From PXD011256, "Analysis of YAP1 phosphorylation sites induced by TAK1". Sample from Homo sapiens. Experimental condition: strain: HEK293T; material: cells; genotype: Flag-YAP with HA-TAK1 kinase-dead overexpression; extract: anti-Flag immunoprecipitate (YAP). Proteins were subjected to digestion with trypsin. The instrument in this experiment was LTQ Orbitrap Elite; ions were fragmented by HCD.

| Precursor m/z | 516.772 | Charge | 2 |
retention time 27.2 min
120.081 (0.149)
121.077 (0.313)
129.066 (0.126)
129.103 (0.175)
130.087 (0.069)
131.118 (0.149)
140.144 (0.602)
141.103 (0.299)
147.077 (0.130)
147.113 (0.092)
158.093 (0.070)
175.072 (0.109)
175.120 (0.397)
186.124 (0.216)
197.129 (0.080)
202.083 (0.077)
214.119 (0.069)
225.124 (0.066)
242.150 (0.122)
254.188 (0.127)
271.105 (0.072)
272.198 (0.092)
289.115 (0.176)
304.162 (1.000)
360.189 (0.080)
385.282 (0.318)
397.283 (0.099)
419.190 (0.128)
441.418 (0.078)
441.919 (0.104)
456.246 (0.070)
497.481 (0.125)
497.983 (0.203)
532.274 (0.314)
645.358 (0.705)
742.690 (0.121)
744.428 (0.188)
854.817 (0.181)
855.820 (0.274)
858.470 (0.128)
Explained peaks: 175.120 (y1 +R), 304.162 (y2 +E), 419.190 (y3 +D), 532.274 (y4 +L), 645.358 (y5 +L), 744.428 (y6 +V), 858.470 (y7 +N), 175.072 (b2 +SS), 289.115 (b3 +N), 158.093 (y1-NH3), 271.105 (b3-H2O), 147.077 (a2), 186.124 (internal-NV-CO), 202.083 (internal-SN), 214.119 (internal-NV)
Proposed sequence: SSNVLLDER
Probability correct: 0.99
Modified residues: none
Monoisotopic mass: 1031.5247 Da
Share of listed intensity explained: 48%
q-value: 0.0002
From protein: Interleukin-1 receptor-associated kinase 1 (IRAK1, P51617)
Location: 343-351
Protein's organism: Homo sapiens
Neutral mass: 1031.529 Da
Order not shown by the fragments: none